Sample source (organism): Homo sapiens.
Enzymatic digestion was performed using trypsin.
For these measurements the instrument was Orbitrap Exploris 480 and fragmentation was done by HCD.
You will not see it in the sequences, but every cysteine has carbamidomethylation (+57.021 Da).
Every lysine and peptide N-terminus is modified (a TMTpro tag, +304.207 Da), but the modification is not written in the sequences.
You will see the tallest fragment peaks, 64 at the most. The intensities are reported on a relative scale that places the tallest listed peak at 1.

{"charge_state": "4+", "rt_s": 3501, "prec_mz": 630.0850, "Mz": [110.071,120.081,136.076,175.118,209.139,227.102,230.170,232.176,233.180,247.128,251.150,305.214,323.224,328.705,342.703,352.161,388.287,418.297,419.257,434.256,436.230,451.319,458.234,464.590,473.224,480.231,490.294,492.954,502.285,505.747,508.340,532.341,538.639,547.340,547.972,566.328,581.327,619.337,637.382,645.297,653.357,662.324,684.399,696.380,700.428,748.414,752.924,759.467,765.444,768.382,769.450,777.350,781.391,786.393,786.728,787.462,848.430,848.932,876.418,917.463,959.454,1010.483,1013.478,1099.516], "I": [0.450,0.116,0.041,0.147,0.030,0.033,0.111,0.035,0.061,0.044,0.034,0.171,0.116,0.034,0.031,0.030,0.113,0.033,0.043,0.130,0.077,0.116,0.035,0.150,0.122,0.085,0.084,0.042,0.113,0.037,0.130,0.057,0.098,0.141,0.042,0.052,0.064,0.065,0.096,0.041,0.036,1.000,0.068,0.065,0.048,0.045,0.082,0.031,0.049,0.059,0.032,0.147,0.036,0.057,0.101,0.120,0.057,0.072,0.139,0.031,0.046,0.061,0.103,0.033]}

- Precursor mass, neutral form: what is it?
  2516.311 Da [(m/z − 1.00728) × 4].

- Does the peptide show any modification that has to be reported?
  No modifications to list.

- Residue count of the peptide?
  The peptide has 15 residues.

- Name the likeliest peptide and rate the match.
    ELHCDKLHVDPENFR (very high)

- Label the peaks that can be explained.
  y(1)	175.118
y(3)	436.230
y(5)	662.324
y(6)	777.350
y(7)	876.418
y(8)	1013.478
y(12)++	917.463
b(1)	434.256
b(2)	547.340
b(3)	684.399
b(3)++	342.703
b(5)	959.454
b(5)++	480.231
b(6)++	696.380
b(6)+++	464.590
b(7)++	752.924
b(7)+++	502.285
b(8)+++	547.972
b(10)+++	619.337
y(5)-NH3	645.297
internal-PE	227.102
internal-LH	251.150
internal-HVD	352.161
imm H	110.071
imm F	120.081
whole tag	305.214

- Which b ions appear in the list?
  b1, b2, b3, b5, b6, b7, b8 and b10.

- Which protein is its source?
  Hemoglobin subunit delta (HBD, P02042), residues 91 to 105 (other genes whose proteins hold it: 2).